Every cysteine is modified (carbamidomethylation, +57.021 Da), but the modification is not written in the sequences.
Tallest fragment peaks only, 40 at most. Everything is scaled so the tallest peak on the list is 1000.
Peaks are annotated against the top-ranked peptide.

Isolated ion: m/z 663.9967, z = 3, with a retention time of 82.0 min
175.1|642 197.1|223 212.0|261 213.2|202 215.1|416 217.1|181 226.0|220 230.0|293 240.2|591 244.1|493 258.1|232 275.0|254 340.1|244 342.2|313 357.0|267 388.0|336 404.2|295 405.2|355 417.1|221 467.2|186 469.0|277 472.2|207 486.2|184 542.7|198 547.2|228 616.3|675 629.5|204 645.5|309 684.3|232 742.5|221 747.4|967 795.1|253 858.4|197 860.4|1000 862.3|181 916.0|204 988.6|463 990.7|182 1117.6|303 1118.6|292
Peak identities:
- y(7)+, 860.4
- y(6)+, 747.4
- y(5)+, 616.3
- y(1)+, 175.1
- y(8)+, 988.6
- y(9)+, 1117.6
- b(3)+, 404.2
- b(2)+, 275.0
- b(2)-NH3+, 258.1
- y(3)+, 417.1
- y(14)++, 858.4
Proposed peptides:
- CNELQDIEKIMAQIER: 0.99
Modified residues: only the fixed ones | Chemical formula: C82H140N24O29S2 | Calculated monoisotopic mass: 1988.9659 Da | Mass error: +1.2 ppm | Explained intensity: 40% | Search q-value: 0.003

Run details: Sample: Homo sapiens. Conditions of this sample: strain: U2OS; material: cell lysate immunoprecipitate; treatment: neocarzinostatin; time: 2 h; antibody: S2P-RNAPII; extract: immunoprecipitation, on-bead digestion. Cleavage enzyme: trypsin. Instrument: Orbitrap Fusion Lumos, HCD. The fragment scans are low resolution (about ±0.5 m/z).